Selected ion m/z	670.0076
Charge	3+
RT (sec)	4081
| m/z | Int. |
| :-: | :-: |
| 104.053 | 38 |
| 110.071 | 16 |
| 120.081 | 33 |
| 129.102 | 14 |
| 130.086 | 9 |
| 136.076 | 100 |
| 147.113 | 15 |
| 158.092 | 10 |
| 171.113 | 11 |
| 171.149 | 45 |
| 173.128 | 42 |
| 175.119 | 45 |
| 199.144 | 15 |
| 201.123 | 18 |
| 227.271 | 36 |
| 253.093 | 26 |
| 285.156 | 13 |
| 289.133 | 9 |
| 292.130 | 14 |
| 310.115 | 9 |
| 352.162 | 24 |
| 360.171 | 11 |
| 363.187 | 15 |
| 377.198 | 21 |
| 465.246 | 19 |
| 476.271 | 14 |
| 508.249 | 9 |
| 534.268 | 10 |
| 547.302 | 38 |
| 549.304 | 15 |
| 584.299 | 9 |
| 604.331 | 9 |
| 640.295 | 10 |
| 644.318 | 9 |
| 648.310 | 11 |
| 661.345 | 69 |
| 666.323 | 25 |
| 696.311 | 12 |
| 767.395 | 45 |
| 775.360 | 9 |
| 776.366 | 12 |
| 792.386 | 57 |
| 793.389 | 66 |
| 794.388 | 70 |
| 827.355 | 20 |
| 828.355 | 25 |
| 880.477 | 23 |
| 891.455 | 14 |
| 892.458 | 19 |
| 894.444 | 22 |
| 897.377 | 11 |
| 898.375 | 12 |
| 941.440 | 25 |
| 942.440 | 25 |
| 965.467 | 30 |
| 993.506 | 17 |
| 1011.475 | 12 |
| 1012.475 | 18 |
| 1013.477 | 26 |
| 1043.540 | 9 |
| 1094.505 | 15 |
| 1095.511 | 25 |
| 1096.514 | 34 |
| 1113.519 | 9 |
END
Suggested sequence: DHVLSNLDAYLYQLSEK
Est. probability: 0.99
Elemental formula: C90H138N22O30 | Measured neutral mass: 2007.001 Da
Annotation: y1+ at 147.113; y3+ at 363.187; y4+ at 476.271; y5+ at 604.331; y6+ at 767.395; y7+ at 880.477; y8+ at 1043.540; b2+ at 253.093; b3+ at 352.162; b4+ at 465.246; b6+ at 666.323; b9+ at 965.467; y1-H2O+ at 129.102; y1-NH3+ at 130.086; b5-H2O+ at 534.268; b6-H2O+ at 648.310; immonium H at 110.071; immonium Y at 136.076

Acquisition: The protease used was trypsin. Fragmentation used: HCD.